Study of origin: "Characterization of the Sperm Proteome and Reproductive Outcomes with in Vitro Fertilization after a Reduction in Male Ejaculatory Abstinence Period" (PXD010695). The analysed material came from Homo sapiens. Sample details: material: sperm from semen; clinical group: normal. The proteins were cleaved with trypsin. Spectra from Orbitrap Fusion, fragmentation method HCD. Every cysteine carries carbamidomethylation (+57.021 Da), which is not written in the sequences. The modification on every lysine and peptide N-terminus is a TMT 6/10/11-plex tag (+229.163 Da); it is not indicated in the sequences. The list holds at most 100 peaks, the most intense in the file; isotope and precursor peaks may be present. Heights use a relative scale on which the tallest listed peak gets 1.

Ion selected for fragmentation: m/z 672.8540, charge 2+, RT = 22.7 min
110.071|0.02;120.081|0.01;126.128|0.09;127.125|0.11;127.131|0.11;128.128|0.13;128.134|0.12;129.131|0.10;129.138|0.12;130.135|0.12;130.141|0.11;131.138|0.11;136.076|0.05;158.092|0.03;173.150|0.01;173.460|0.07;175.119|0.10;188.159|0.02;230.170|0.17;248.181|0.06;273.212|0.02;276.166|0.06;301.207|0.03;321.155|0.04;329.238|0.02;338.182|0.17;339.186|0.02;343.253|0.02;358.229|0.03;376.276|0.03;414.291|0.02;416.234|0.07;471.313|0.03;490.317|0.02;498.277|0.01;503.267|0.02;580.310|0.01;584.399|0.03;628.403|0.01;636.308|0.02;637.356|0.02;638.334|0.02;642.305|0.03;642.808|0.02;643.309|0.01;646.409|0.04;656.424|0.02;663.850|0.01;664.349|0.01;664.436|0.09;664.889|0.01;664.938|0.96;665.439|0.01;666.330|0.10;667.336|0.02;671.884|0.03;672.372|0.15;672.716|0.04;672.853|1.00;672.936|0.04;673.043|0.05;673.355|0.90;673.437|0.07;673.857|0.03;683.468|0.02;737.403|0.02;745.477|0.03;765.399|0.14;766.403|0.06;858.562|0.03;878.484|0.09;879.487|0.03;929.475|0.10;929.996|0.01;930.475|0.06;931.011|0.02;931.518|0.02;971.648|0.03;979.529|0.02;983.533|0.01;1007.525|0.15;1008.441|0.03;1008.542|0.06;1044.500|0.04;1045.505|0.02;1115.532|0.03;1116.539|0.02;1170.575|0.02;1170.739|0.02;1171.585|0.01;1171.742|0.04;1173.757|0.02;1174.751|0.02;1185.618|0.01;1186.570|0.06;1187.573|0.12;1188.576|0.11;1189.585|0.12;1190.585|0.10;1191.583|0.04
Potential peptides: {"ADSYVLEYR": "confident, 99%"}
Elemental formula: C58[13C]4H94N13[15N]O19
Calculated monoisotopic mass: 1343.6924 Da
Matched intensity: 60%
Source protein: E3 ubiquitin-protein ligase TRIM36 (TRIM36, Q9NQ86)
Residues: 445-453
Precursor neutral mass: 1343.693 Da
Peak identities:
  175.119 y1
  338.182 y2
  580.310 y4
  929.475 y7
  1044.500 y8
  301.207 b1
  416.234 b2
  503.267 b3
  666.330 b4
  765.399 b5
  878.484 b6
  1007.525 b7
  158.092 y1-NH3
  321.155 y2-NH3
  273.212 a1
  638.334 a4
  737.403 a5
  979.529 a7
  663.850 precursor-H2O(2+)
  672.853 precursor(2+)
  136.076 Y immonium
  230.170 tag ion
  126.128 reporter ion
  127.125 reporter ion
  127.131 reporter ion
  128.128 reporter ion
  128.134 reporter ion
  129.131 reporter ion
  129.138 reporter ion
  130.135 reporter ion
  130.141 reporter ion
  131.138 reporter ion
  339.186 y2 iso1
  664.349 precursor-H2O(2+) iso1
  667.336 b4 iso1
  673.355 precursor(2+) iso1
  673.857 precursor(2+) iso2
  766.403 b5 iso1
  879.487 b6 iso1
  930.475 y7 iso1
  1045.505 y8 iso1